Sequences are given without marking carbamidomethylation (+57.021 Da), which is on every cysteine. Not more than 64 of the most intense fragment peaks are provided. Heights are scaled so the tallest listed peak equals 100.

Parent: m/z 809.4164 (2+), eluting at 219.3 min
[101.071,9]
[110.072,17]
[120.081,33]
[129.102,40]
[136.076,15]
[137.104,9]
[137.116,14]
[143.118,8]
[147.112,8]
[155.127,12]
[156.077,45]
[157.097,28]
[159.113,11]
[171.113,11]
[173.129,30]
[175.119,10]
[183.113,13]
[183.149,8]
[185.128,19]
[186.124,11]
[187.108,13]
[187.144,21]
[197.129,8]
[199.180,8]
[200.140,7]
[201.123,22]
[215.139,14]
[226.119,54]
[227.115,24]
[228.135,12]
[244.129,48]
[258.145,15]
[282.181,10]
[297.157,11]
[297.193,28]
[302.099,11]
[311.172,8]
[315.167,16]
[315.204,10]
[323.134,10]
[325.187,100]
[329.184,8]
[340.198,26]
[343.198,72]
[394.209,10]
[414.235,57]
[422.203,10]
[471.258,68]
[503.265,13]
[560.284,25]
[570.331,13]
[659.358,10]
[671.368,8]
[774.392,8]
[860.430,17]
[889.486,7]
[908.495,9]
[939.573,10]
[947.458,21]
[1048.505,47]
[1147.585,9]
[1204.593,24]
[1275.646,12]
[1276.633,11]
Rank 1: (+43.01)-ISVAGVTSSNVGYLAH (0.99)
PTMs: carbamylation on the N-terminus
Intensity explained: 76%
Cleavages seen: 14 of 15
Taxon: Homo sapiens
Precursor neutral mass: 1616.818 Da
Residues whose order the peaks leave open: S9-N10
Peak assignments: 110.072: immonium H; 129.102: a_1; 136.076: immonium Y; 143.118: int. VA-28; 156.077: y_1; 157.097: b_1; 159.113: int. SV-28; 171.113: int. VA; 173.129: int. VT-28; 183.113: int. VT-18; 185.128: int. LA; 187.108: int. SV; 201.123: int. VT; 226.119: b_2-18; 227.115: y_2; 228.135: int. VAG; 244.129: b_2; 258.145: int. SVA; 315.167: int. SVAG; 315.204: a_3; 325.187: b_3-18; 329.184: int. AGVT; 340.198: y_3; 343.198: b_3; 414.235: b_4; 422.203: y_8-17^2; 471.258: b_5; 503.265: y_4; 560.284: y_5; 570.331: b_6; 659.358: y_6; 671.368: b_7; 860.430: y_8; 947.458: y_9; 1048.505: y_10; 1147.585: y_11; 1204.593: y_12; 1275.646: y_13

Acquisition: Sample origin: Homo sapiens. The sample: material: formalin-fixed paraffin-embedded tumor tissue; clinical group: diffuse large B-cell lymphoma; mixed: patient tumor and super-SILAC cell line standard; extract: tryptic peptides, strong anion exchange fractionation. The fragmentation method was HCD.